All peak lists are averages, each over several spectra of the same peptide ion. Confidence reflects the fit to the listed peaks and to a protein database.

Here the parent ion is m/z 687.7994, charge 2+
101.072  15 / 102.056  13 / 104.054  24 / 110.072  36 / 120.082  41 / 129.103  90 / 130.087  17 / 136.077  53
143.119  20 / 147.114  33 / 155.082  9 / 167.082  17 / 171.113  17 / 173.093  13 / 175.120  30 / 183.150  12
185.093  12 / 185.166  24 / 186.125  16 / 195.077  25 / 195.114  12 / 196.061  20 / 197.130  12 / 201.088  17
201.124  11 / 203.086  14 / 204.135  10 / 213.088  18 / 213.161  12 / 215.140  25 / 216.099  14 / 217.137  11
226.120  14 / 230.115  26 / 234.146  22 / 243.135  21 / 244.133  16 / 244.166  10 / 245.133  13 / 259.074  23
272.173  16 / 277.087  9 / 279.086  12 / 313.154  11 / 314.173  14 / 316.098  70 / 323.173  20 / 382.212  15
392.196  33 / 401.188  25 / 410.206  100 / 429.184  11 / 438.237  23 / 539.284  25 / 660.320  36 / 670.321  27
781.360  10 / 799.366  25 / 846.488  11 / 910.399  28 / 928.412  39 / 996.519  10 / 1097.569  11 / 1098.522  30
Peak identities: 147.114 y(1); 234.146 y(2); 438.237 y(4); 539.284 y(5); 670.321 y(6); 799.366 y(7); 928.412 y(8); 1098.522 y(10); 277.087 b(2); 129.103 y(1)-H2O; 130.087 y(1)-NH3; 781.360 y(7)-H2O; 910.399 y(8)-H2O; 213.088 b(2)-CH4SO; 259.074 b(2)-H2O; 316.098 b(3)-H2O; 429.184 b(4)-H2O; 102.056 a(1); 104.054 imm. M; 120.082 imm. F
Candidates, best first:
#1 EM[Oxidation]GLEEMTGFSK [99%]
Elemental formula: C57H91N13O22S2
Explained intensity: 40%
Bonds covered: 8 of 11

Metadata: Organism(s): Escherichia coli. The technique used to fragment the peptides was HCD.